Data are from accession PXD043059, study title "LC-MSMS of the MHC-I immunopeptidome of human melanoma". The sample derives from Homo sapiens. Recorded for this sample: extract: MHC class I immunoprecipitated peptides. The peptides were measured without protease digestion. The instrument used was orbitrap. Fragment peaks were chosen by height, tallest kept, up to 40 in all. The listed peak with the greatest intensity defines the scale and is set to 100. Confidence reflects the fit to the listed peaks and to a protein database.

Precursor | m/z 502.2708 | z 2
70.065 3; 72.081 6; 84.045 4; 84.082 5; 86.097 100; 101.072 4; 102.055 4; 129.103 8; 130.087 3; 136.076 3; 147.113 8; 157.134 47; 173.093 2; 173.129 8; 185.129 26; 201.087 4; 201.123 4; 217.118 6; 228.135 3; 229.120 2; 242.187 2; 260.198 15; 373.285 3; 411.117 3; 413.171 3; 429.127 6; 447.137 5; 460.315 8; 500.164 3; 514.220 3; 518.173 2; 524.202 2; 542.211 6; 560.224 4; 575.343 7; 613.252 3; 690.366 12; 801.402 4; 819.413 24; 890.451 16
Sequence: LAEDDSILK
P(correct): 99%
Formula: C43H74N10O17
Theoretical neutral mass: 1002.5233 Da
Explained intensity: 84%
Backbone bonds with an ion: 8 of 8
Source protein: ATP synthase F(0) complex subunit e, mitochondrial (ATP5ME, P56385)
Position in protein: 61-69
Protein's organism: Homo sapiens
Precursor neutral mass: 1002.527 Da
Stretches of unproven order: none
Annotated peaks:
| m/z | ion |
|---|---|
| 84.045 | immonium E-H2O |
| 84.082 | immonium K-NH3 |
| 86.097 | immonium L/I |
| 102.055 | immonium E |
| 129.103 | y1-H2O |
| 130.087 | y1-NH3 |
| 147.113 | y1 |
| 157.134 | a2 |
| 173.093 | internal AE-CO |
| 173.129 | internal SI-CO |
| 185.129 | b2 |
| 201.087 | internal AE |
| 201.123 | internal SI |
| 242.187 | y2-H2O |
| 260.198 | y2 |
| 373.285 | y3 |
| 447.137 | internal EDDS |
| 460.315 | y4 |
| 575.343 | y5 |
| 613.252 | b6-H2O |
| 690.366 | y6 |
| 801.402 | y7-H2O |
| 819.413 | y7 |
| 890.451 | y8 |